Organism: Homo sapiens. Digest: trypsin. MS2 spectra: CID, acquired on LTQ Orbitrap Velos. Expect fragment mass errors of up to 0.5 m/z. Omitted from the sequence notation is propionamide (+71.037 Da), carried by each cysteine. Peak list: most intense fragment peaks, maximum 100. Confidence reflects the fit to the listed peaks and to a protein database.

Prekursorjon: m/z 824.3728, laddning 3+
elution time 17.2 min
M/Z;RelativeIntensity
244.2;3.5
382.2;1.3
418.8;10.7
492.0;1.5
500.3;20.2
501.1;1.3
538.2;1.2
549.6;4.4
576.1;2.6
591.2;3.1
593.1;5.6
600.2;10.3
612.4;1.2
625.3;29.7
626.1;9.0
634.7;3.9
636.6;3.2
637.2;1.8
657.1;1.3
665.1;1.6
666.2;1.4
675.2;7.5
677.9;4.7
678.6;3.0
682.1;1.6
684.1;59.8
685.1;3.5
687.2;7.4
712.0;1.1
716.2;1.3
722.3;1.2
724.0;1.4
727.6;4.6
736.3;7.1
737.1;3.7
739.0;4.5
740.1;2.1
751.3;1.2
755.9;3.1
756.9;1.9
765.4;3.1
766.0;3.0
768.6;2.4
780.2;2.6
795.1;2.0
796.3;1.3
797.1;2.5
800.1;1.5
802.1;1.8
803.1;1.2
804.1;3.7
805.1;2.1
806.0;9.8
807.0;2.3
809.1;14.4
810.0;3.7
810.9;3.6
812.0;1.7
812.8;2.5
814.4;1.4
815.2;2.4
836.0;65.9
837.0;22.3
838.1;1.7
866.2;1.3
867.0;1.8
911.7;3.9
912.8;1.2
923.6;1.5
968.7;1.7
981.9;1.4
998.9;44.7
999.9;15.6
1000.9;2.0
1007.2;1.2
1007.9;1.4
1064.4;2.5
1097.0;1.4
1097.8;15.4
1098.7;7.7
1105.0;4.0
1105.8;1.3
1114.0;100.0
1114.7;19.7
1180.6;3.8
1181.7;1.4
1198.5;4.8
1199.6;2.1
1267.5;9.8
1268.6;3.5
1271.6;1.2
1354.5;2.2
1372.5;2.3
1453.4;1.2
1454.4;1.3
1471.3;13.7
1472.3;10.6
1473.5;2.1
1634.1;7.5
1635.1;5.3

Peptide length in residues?
Length: 21 residues.

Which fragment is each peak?
y2+ 244.2
y8++ 418.8
y9++ 500.3
b10-H2O++ 591.2
b10++ 600.2
y6+ 625.3
b12++ 737.1
b17-H2O++ 998.9
b19++ 1114.7

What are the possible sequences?
VFCNM(ox)ETGETCVYPNPANVPK - confident, 99%